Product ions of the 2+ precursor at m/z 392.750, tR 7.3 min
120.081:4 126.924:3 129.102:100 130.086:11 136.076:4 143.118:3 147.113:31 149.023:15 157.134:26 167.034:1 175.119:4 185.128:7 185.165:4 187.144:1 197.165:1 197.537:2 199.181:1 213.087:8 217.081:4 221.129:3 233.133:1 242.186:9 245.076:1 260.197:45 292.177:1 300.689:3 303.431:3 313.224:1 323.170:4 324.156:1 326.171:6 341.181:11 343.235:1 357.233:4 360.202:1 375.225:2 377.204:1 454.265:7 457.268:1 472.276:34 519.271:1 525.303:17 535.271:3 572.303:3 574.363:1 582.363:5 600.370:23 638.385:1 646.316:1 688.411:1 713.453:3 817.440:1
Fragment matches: 147.113 y1, 260.197 y2, 375.225 y3, 472.276 y4, 600.370 y5, 300.689 y5^2, 713.453 y6, 357.233 y6^2, 185.128 b2, 313.224 b3, 525.303 b5, 638.385 b6, 129.102 y1-18, 130.086 y1-17, 242.186 y2-18, 454.265 y4-18, 582.363 y5-18, 292.177 y5-17^2, 157.134 a2, 213.087 internal PD, 326.171 internal PDI, 341.181 internal KPD
Candidate: ALKPDIK
How sure: 0.99
PTMs: none | Calculated mass: 783.4854 Da | Neutral mass: 783.485 Da

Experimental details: Digestion of the proteins employed trypsin. The technique used to fragment the peptides was HCD.